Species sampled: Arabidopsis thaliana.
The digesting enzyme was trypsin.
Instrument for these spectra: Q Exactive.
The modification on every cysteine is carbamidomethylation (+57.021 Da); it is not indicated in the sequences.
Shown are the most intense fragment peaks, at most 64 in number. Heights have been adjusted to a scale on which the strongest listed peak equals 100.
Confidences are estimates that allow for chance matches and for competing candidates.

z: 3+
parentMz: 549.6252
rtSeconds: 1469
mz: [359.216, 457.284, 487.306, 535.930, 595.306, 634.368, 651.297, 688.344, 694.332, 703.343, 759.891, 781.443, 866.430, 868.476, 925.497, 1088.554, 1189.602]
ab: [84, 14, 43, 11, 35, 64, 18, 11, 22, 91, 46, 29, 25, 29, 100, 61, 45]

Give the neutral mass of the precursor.
Evaluating 3 × (m/z − 1.00728) gives 1645.854 Da.

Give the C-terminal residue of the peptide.
R = arginine.

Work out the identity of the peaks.
487.31: y4; 634.37: y5 +F; 781.44: y6 +F; 868.48: y7 +S; 925.50: y8 +G; 1088.55: y9 +Y; 1189.60: y10 +T; 595.31: y10^2; 703.34: y12^2 +SE; 759.89: y13^2 +L; 866.43: b8; 694.33: y12-18^2

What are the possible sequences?
KLSETYGSFFKPSR
Posterior probability: 99%
Next best: none found

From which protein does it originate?
Peroxisomal fatty acid beta-oxidation multifunctional protein AIM1 (AIM1, Q9ZPI6), residues 686 to 699 (shared; other genes: 1).